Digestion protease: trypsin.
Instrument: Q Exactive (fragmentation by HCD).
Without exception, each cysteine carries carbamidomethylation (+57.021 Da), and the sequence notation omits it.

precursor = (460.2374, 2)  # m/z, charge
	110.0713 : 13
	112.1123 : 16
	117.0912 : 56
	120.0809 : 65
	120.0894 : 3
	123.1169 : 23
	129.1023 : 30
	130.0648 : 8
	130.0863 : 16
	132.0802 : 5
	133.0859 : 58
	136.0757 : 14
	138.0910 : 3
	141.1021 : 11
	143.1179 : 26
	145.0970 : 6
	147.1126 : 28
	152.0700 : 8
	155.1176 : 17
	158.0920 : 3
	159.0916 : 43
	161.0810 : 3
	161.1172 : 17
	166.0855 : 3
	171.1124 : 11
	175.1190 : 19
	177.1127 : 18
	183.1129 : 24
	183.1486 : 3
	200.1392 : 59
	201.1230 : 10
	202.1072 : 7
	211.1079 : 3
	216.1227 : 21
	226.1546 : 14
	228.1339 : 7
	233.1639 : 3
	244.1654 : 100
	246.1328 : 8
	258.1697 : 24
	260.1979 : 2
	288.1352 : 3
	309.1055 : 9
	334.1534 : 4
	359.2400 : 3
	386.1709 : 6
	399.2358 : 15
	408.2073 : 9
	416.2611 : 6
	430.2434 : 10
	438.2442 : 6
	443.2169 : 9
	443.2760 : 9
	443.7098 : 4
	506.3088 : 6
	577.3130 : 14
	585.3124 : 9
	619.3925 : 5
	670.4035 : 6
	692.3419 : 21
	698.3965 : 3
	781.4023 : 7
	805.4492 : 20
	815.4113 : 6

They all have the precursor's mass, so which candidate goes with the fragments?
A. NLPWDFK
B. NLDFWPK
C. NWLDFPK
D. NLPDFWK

Select B (NLDFWPK). Totals of matched b and y ions: 3 for A, 6 for B, 2 for C and 3 for D.

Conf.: fairly high
Assigned peaks:
imm. F	120.0809
y1-H2O	129.1023
y1-NH3	130.0863
y1	147.1126
imm. W	159.0916
a2	200.1392
b2-NH3	211.1079
y2-H2O	226.1546
b2	228.1339
y2	244.1654
y3	430.2434
y4	577.3130
y5	692.3419